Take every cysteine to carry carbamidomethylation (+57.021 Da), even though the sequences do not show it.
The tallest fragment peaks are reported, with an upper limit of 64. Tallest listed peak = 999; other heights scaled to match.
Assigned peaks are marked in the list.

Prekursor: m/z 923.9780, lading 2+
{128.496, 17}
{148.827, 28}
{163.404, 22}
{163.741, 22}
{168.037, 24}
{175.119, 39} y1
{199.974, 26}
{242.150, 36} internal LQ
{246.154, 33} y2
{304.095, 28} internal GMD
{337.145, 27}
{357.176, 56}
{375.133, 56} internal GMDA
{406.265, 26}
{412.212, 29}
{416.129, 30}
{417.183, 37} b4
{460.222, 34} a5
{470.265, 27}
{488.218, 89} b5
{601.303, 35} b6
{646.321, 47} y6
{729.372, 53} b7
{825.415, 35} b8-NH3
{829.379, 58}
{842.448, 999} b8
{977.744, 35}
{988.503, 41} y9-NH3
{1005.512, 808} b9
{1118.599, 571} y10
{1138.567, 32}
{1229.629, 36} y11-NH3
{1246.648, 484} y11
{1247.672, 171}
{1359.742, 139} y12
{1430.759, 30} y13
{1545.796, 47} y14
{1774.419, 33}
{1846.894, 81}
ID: IGMDALQIYPVSQANAR (confidence 0.99)
Precursor error: +0.4 ppm | Share of listed intensity explained: 83% | Bond coverage: 10 of 16 | Measured neutral mass: 1845.941 Da | Residues the ladder does not order: I1-M3, P10-V11, S12-N15

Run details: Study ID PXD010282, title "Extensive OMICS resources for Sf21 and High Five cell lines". The study's record names Spodoptera frugiperda and Trichoplusia ni. Proteolysis was carried out with trypsin. The software merged each recognised isotope cluster into one peak at charge 1.